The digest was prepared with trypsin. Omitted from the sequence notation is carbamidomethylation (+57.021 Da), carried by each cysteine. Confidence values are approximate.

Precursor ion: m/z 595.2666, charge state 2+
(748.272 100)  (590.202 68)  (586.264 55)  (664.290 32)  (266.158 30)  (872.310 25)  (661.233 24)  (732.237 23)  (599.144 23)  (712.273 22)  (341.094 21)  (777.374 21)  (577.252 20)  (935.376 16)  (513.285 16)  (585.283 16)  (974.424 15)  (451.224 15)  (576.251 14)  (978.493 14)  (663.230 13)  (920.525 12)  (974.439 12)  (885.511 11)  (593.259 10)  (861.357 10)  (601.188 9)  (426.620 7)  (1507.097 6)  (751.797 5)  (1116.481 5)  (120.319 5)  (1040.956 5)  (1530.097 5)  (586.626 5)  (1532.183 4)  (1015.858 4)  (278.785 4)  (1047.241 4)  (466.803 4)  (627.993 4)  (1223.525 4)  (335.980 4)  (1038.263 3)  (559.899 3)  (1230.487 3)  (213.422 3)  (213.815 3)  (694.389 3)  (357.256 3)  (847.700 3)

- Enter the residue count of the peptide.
  It has 10 residues.

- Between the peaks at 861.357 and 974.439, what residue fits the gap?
  It works out to 113.082, which fits leucine or isoleucine (L/I) (residue mass 113.084).

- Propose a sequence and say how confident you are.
  QSLISAGDY(ph)R [firm]

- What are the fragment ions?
  586.264 p-H2O++, 590.202 y4+, 661.233 y5+, 748.272 y6+, 861.357 y7+, 974.439 y8+

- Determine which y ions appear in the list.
  y4, y5, y6, y7 and y8.

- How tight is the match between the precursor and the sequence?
  The m/z should be 595.2661 in theory, so the error is +0.9 ppm.

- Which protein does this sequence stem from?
  SWI/SNF-related matrix-associated actin-dependent regulator of chromatin subfamily A member 1 (SMARCA1, P28370), residues 136 to 145.